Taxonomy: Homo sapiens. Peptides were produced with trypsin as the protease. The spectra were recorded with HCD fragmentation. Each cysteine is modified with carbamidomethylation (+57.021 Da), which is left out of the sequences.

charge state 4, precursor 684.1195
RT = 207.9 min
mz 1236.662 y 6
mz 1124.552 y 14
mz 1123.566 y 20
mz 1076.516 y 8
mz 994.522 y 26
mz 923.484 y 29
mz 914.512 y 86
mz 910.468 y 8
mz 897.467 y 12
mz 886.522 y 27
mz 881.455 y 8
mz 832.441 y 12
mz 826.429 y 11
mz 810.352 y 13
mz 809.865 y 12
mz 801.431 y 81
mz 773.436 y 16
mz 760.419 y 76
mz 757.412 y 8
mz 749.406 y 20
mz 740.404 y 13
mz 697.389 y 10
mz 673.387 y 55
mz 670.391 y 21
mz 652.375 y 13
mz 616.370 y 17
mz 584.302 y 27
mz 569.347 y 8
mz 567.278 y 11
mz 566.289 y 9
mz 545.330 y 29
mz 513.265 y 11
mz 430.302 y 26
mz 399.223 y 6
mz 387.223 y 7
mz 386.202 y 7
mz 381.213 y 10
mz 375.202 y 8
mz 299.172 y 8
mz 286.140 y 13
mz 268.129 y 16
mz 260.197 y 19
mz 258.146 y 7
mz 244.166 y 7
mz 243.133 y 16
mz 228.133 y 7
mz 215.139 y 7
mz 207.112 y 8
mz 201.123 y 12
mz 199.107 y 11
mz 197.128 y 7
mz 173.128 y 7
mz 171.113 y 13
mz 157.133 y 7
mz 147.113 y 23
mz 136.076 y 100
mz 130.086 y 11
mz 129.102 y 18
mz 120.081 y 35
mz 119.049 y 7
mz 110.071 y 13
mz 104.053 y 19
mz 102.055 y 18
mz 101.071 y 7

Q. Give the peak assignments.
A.
y1+	147.113
y2+	260.197
y4+	430.302
y5+	545.330
y6+	616.370
y7+	673.387
y8+	760.419
y9+	923.484
y10+	994.522
y11+	1123.566
y18++	910.468
b5+	569.347
b6+	670.391
b7+	801.431
b8+	914.512
b14++	749.406
y1-H2O+	129.102
y1-NH3+	130.086
b6-H2O+	652.375
b14-H2O++	740.404
a7+	773.436
a8+	886.522
internal-GI	171.113
internal-SI-CO	173.128
internal-IT-H2O	197.128
internal-PT	199.107
internal-SI	201.123
internal-IT	215.139
internal-IN	228.133
internal-IE	243.133
internal-PTS-H2O	268.129
internal-PTS	286.140
internal-INA	299.172
internal-SINA	386.202
internal-LPTS	399.223
internal-PTSIN	513.265
internal-PTSINA	584.302
imm. E	102.055
imm. M	104.053
imm. Y	136.076

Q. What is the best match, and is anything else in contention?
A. ADRIITMLPTSINAIEAYSGAN[Deamidated]GILK - confident

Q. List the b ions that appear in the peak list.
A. b5, b6, b7, b8 and b14.